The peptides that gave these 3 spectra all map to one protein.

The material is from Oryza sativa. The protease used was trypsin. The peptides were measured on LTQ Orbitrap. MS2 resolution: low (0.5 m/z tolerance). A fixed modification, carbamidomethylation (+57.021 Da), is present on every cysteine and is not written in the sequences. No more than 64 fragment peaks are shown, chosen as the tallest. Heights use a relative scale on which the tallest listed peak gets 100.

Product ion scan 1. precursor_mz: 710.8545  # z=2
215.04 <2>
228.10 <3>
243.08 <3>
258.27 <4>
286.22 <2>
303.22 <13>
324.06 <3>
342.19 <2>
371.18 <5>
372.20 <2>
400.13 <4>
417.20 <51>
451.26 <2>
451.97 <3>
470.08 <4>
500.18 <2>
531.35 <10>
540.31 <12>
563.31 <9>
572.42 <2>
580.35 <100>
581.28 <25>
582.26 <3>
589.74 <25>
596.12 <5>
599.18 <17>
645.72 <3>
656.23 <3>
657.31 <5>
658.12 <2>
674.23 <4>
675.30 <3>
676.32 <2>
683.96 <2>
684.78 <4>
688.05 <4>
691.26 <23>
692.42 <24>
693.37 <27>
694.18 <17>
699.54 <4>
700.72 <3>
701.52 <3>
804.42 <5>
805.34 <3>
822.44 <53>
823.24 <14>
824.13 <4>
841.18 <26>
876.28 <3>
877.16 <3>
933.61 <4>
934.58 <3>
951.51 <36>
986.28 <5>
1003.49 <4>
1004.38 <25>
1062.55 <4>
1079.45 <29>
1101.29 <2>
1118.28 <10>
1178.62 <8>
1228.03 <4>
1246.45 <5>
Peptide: EIVQELEYNQR
Confidence in the match: firm, 98%
Matched peaks: y4 (580.35); y6 (822.44); y3 (417.20); y7 (951.51); y8 (1079.45); b7 (841.18); b8 (1004.38); y9(2+) (589.74); y5-H2O (691.26); b5 (599.18); y6+i (823.24); y2 (303.22); y8(2+) (540.31); y8-H2O(2+) (531.35); b9 (1118.28); y4-NH3 (563.31); y9 (1178.62); y6-H2O (804.42); b10 (1246.45); y8-NH3 (1062.55); y3-NH3 (400.13); b4 (470.08); b3-H2O (324.06); b2 (243.08); a2 (215.04); b3 (342.19); y2-NH3 (286.22)

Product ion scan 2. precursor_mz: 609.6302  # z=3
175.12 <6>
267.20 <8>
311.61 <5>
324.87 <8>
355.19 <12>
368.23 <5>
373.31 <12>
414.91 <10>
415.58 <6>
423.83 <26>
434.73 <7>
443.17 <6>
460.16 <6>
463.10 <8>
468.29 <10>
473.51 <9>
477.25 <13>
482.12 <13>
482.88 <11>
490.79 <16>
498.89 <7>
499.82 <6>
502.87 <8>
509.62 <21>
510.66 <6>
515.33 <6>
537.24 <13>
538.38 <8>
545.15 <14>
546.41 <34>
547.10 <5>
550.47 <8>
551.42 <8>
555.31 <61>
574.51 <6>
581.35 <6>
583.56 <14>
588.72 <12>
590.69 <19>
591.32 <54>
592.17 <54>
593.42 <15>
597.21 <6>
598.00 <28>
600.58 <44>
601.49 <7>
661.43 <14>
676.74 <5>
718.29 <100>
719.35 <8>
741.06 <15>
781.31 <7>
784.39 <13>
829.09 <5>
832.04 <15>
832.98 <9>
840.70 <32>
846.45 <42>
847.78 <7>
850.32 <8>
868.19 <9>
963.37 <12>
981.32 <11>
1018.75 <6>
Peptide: QDLHTADSLQGANESIK
Confidence in the match: firm, 99%
Matched peaks: y7 (718.29); b10(2+) (555.31); y8 (846.45); b10-H2O(2+) (546.41); b16(2+) (840.70); y8(2+) (423.83); b16-H2O(2+) (832.04); b14(2+) (741.06); y6 (661.43); b4-NH3 (477.25); b15(2+) (784.39); b9 (981.32); y8-H2O(2+) (414.91); y7+i (719.35); y16(2+) or b8-H2O (850.32); b8(2+) (434.73); b7 (781.31); y11(2+) (581.35)

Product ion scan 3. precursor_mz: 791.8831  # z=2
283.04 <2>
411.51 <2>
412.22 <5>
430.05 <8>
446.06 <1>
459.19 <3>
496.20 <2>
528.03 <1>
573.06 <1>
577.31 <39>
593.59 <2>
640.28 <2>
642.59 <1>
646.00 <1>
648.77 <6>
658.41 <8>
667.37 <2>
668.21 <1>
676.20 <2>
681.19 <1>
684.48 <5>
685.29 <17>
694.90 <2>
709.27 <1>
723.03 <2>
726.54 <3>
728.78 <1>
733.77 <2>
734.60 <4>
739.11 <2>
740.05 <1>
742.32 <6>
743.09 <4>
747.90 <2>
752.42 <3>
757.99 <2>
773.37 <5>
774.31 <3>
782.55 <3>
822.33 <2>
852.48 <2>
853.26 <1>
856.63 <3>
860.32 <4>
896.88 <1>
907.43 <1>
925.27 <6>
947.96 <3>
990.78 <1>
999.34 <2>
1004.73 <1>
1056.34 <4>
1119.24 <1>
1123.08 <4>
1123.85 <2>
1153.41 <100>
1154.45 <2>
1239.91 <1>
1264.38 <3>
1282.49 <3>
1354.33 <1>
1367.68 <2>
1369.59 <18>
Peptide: NVSEPPVSDPIEGDK
Confidence in the match: firm, 99%
Matched peaks: y11 (1153.41); y11(2+) (577.31); y13 (1369.59); y13(2+) (685.29); b4 (430.05); y6 (658.41); b9 (925.27); b4-H2O (412.22); y7 (773.37); y10 (1056.34); y8 (860.32); y12 (1282.49); y7+i (774.31); y11+i (1154.45)

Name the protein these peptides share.
Os02g0638000 protein (Os02g0638000, A0A0P0VM57).

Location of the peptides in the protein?
EIVQELEYNQR (96-106), QDLHTADSLQGANESIK (196-212), NVSEPPVSDPIEGDK (260-274).

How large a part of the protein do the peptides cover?
The sequence coverage is 43 of 313 residues, equal to 14%.